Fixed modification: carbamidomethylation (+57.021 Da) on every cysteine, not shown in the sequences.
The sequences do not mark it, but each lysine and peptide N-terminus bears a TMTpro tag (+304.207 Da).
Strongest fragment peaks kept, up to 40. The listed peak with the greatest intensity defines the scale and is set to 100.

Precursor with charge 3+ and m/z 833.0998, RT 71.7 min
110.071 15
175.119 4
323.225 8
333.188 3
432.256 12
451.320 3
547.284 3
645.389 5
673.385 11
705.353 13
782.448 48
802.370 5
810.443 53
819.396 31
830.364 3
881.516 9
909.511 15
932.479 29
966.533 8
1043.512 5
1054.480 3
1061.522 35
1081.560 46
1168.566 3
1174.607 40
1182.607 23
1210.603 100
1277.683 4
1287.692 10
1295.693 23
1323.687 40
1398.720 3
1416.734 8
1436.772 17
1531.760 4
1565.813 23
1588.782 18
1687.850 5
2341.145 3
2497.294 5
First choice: Q[-17.0265]GSLHVGDEILEINGTDVTGR (70%); alternatively something else (30%)
Marked peaks:
175.119	y1
333.188	y3
432.256	y4
547.284	y5
705.353	y7
819.396	y8
932.479	y9
1061.522	y10
1174.607	y11
1287.692	y12
1416.734	y13
1531.760	y14
1588.782	y15
1687.850	y16
673.385	b4
810.443	b5
909.511	b6
966.533	b7
1081.560	b8
1210.603	b9
1323.687	b10
1436.772	b11
1565.813	b12
802.370	y8-NH3
1043.512	y10-H2O
1398.720	y13-H2O
645.389	a4
782.448	a5
881.516	a6
1182.607	a9
1295.693	a10
2497.294	p
110.071	imm. H

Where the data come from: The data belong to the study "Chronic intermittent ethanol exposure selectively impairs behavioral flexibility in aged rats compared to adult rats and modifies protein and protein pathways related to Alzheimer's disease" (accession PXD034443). The sample was prepared from Rattus norvegicus. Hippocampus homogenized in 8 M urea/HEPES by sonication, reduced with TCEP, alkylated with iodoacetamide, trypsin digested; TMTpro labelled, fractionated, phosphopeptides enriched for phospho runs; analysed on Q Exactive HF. Conditions of this sample: material: hippocampus; time: young adult (8 weeks old at start); tmt mix: ethanol gavage and water gavage rats; fraction: 16. The sample was digested using trypsin. Analysis was carried out on Q Exactive HF.